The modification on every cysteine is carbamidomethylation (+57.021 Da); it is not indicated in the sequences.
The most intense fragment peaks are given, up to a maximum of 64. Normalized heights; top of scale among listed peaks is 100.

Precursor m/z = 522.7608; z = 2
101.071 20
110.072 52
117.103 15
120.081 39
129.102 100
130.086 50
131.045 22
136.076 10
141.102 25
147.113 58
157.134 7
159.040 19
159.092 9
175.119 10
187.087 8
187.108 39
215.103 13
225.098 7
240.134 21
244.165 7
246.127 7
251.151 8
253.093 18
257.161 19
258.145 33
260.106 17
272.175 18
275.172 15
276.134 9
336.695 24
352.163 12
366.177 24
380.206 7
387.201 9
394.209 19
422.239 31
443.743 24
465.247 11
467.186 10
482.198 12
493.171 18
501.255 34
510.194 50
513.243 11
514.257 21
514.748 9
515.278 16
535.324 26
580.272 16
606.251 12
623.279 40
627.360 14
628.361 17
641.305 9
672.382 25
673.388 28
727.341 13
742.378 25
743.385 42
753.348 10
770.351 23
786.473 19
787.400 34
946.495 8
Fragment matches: 147.113 y1; 275.172 y2; 422.239 y3; 535.324 y4; 672.382 y5; 336.695 y5^2+; 394.209 y6^2+; 443.743 y7^2+; 159.040 b1; 510.194 b4; 623.279 b5; 770.351 b6; 129.102 y1-18; 130.086 y1-17; 257.161 y2-18; 258.145 y2-17; 131.045 a1; 482.198 a4; 187.108 internal VD-28; 215.103 internal VD; 225.098 internal DH-28; 251.151 internal HL; 253.093 internal DH; 276.134 internal FQ; 352.163 internal VDH; 366.177 internal DHL; 465.247 internal VDHL; 513.243 internal DHLF; 101.071 imm(Q); 110.072 imm(H); 120.081 imm(F)
Match: (carb)-DVDHLFQK
Match probability: 99%
PTMs: carbamylation on the N-terminus; Formula: C46H69N13O15; Calculated monoisotopic mass: 1043.5036 Da; Precursor mass error: +3.3 ppm; Share of listed intensity explained: 62%; Bonds covered: 7 of 7; Neutral mass: 1043.507 Da

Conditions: The biological material was derived from Homo sapiens. Conditions of this sample: material: cell line; strain: KURAMOCHI. Proteolysis was carried out with trypsin. Ion dissociation was performed by HCD.